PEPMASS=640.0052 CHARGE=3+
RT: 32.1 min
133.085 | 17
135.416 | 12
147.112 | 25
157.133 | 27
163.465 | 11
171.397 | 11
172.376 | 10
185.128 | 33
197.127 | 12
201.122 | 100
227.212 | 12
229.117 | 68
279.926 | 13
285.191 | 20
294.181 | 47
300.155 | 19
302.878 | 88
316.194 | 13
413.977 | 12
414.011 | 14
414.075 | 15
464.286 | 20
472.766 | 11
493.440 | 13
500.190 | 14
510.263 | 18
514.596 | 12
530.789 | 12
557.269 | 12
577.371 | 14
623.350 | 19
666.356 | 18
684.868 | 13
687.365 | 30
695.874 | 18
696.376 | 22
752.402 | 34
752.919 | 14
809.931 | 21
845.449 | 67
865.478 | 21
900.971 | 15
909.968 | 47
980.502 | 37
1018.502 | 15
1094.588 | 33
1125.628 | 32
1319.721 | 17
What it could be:
- VEADLAGHGQEVLIGLFK with a sodium ion in place of a proton (+21.982 Da); the site is not settled (90%)
From protein: Myoglobin (Mb, P04247); Taxon: Mus musculus; Neutral mass: 1916.994 Da
Explained peaks:
mz,ion
201.122,a2
229.117,b2
845.449,y16^2+
909.968,y17^2+
294.181,y2
185.128,LA internal
1125.628,y10
687.365,y13-NH3^2+
157.133,LA-CO internal
147.112,y1
696.376,y13^2+ iso1
809.931,y15^2+
464.286,y4
300.155,b3
695.874,y13^2+
900.971,y17-H2O^2+
577.371,y5

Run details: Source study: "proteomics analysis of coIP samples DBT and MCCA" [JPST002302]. This one is from Mus musculus. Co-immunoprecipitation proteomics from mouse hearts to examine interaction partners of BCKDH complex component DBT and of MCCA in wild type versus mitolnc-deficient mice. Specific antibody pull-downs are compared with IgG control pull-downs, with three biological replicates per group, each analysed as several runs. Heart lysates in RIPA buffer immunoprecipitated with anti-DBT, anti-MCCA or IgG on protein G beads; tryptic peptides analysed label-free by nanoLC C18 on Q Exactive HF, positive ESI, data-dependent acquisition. Experimental condition: treatment: anti-MCCA antibody pull-down. Protease: trypsin. Fragmentation used: HCD.